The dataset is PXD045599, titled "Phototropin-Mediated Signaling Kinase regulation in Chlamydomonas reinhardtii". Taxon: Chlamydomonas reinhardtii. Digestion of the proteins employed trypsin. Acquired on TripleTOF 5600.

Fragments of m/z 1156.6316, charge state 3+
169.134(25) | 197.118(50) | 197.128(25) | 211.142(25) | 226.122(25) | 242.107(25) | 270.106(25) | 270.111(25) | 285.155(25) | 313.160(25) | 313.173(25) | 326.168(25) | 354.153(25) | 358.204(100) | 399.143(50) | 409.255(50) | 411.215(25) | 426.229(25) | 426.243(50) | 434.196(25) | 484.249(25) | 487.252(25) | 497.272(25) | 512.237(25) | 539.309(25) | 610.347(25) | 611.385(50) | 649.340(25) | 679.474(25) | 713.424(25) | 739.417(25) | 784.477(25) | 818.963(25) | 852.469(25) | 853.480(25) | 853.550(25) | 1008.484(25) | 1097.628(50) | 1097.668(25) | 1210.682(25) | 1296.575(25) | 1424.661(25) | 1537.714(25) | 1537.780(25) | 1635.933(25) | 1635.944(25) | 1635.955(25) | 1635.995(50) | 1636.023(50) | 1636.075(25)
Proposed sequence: ETLDKYEFPGDEIPVVPGSALLALEALIENPK (confidence 60%); else other (confidence 40%)
Observed mass: 3466.873 Da
What each peak is:
169.134(25) unknown | 197.118(50) unknown | 197.128(25) unknown | 211.142(25) unknown | 226.122(25) unknown | 242.107(25) unknown | 270.106(25) unknown | 270.111(25) internal PGD | 285.155(25) b5-18^2 | 313.160(25) unknown | 313.173(25) unknown | 326.168(25) b3-18 | 354.153(25) unknown | 358.204(100) y3 | 399.143(50) unknown | 409.255(50) unknown | 411.215(25) unknown | 426.229(25) unknown | 426.243(50) unknown | 434.196(25) unknown | 484.249(25) unknown | 487.252(25) y4 | 497.272(25) unknown | 512.237(25) internal PGDEI | 539.309(25) unknown | 610.347(25) unknown | 611.385(50) unknown | 649.340(25) unknown | 679.474(25) unknown | 713.424(25) y6 | 739.417(25) unknown | 784.477(25) unknown | 818.963(25) unknown | 852.469(25) unknown | 853.480(25) unknown | 853.550(25) unknown | 1008.484(25) b8-18 | 1097.628(50) y10 | 1097.668(25) unknown | 1210.682(25) y11 | 1296.575(25) unknown | 1424.661(25) unknown | 1537.714(25) b13 | 1537.780(25) unknown | 1635.933(25) y16 | 1635.944(25) unknown | 1635.955(25) unknown | 1635.995(50) unknown | 1636.023(50) unknown | 1636.075(25) unknown